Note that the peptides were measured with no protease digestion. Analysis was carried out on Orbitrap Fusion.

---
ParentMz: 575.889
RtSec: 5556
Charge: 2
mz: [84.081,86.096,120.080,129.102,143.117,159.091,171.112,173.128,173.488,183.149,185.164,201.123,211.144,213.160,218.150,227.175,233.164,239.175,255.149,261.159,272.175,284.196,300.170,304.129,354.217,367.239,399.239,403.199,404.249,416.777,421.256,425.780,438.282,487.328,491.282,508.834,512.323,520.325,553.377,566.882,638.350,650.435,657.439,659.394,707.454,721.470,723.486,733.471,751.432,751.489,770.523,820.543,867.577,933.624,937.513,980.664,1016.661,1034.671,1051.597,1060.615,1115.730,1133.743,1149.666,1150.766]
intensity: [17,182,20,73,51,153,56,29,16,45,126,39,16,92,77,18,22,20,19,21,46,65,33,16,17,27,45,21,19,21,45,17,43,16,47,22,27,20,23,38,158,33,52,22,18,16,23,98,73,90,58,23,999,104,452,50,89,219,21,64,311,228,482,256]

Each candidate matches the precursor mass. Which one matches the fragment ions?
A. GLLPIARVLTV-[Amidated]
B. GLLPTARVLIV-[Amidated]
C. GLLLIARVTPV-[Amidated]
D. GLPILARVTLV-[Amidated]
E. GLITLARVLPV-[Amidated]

A: GLLPIARVLTV-[Amidated].

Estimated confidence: 0.99
Peak assignments: 86.096 = immonium L/I, 143.117 = a2, 171.112 = b2, 218.150 = y2, 284.196 = b3, 425.780 = y8-NH3++, 438.282 = int(PIAR), 508.834 = b10-H2O++, 566.882 = precursor-H2O++, 650.435 = int(PIARVL), 657.439 = y6, 721.470 = b7, 770.523 = y7, 820.543 = b8, 867.577 = y8, 933.624 = b9, 980.664 = y9, 1016.661 = b10-H2O, 1034.671 = b10, 1150.766 = precursor
Further peaks fit a co-eluting peptide: VLWLFSSVKA, charge 2, m/z 575.34; its peaks: 213.160 = b2, 399.239 = b3, 404.249 = y4, 491.282 = y5, 512.323 = b4, 638.350 = y6, 659.394 = b5, 751.432 = y7, 937.513 = y8, 1060.615 = b9